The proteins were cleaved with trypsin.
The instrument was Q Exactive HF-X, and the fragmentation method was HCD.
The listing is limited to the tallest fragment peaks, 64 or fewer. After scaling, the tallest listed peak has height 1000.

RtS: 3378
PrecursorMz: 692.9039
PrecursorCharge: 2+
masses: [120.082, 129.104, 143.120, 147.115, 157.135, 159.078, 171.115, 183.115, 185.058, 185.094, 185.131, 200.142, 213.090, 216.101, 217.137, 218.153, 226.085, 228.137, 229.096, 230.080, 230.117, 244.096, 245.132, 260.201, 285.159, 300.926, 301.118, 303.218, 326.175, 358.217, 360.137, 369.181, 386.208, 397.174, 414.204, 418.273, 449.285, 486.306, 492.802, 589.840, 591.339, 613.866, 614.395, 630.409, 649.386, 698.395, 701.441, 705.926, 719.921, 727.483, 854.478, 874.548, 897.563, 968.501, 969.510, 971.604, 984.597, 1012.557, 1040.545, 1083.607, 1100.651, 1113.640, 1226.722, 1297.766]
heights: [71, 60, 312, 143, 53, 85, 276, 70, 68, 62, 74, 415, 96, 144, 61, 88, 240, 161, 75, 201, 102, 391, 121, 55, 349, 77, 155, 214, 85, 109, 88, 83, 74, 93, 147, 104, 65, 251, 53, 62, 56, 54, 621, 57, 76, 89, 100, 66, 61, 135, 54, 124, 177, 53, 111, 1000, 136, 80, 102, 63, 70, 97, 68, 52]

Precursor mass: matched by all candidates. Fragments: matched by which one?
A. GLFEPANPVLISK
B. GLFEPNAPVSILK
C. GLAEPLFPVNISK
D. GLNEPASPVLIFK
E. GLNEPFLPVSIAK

It's E: GLNEPFLPVSIAK.

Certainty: 0.99
Fragment annotation: 147.115 is y1+ +K; 218.153 is y2+ +A; 418.273 is y4+ +SI; 614.395 is y6+ +PV; 727.483 is y7+ +L; 874.548 is y8+ +F; 971.604 is y9+ +P; 486.306 is y9++; 1100.651 is y10+ +E; 171.115 is b2+ +GL; 285.159 is b3+ +N; 414.204 is b4+ +E; 129.104 is y1-H2O+; 200.142 is y2-H2O+; 397.174 is b4-NH3+; 143.120 is a2+; 386.208 is a4+; 157.135 is internal-IA-CO; 185.131 is internal-IA; 216.101 is internal-NE-CO; 217.137 is internal-PF-CO; 226.085 is internal-NE-H2O; 228.137 is internal-LN; 244.096 is internal-NE; 245.132 is internal-PF; 358.217 is internal-PFL; 120.082 is immonium F